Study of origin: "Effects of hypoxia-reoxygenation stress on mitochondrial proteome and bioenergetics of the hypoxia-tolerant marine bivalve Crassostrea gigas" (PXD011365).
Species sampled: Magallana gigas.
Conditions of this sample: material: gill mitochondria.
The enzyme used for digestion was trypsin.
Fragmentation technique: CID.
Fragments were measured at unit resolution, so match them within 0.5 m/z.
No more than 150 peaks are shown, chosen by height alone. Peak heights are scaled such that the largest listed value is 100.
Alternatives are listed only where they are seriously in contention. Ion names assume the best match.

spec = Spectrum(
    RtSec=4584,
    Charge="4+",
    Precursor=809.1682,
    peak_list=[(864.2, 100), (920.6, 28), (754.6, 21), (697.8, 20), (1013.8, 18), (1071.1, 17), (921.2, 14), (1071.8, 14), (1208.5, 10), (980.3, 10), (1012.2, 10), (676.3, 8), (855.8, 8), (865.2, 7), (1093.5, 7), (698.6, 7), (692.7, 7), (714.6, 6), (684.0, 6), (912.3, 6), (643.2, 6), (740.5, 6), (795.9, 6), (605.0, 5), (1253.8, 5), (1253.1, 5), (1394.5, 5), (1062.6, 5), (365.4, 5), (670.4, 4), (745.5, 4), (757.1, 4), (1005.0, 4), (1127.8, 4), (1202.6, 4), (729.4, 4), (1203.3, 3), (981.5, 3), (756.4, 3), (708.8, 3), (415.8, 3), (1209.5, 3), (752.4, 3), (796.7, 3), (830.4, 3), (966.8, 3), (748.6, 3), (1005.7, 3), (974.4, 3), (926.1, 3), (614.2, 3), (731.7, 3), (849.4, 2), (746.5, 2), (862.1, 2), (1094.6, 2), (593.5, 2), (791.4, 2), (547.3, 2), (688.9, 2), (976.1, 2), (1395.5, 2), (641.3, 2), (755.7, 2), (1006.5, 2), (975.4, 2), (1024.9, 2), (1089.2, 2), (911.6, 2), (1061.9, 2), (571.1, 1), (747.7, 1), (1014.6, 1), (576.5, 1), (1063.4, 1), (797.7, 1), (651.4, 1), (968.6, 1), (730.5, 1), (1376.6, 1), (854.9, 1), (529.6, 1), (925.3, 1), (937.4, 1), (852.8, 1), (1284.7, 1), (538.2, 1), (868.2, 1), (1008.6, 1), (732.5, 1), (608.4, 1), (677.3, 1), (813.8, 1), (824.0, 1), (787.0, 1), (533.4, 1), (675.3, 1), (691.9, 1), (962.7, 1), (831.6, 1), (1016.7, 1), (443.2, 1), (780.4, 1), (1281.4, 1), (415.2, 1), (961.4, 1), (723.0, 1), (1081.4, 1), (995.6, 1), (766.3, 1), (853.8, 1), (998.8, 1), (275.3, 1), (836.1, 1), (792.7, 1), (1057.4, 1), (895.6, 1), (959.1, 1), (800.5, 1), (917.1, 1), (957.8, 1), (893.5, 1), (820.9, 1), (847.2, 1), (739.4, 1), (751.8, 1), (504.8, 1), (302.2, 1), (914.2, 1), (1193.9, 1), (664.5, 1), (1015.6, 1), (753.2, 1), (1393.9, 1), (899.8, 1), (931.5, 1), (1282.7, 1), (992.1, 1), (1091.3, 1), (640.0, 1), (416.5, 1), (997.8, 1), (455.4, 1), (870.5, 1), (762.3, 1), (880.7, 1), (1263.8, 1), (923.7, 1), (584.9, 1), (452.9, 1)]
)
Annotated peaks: 729.4 is y6; 830.4 is y7; 756.4 is y13++; 864.2 is y15++; 920.6 is y16++; 1013.8 is y17++; 676.3 is y17+++; 1071.1 is y18++; 1127.8 is y19++; 1012.2 is y25+++; 849.4 is b7; 980.3 is b8; 1093.5 is b9; 547.3 is b9++; 1208.5 is b10; 1394.5 is b11; 697.8 is b11++; 754.6 is b12++; 926.1 is b15++; 1202.6 is b20++; 1253.1 is b21++; 730.5 is y6 M+1; 831.6 is y7 M+1; 981.5 is b8 M+1; 1094.6 is b9 M+1; 1209.5 is b10 M+1; 1395.5 is b11 M+1
Possible sequences:
1) AELEKDYMIDWITNQVVQNITPDLEKK, 99%
PTMs: none | Calculated mass: 3232.6326 Da | Precursor mass error: +3.4 ppm | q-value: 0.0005 | Precursor neutral mass: 3232.644 Da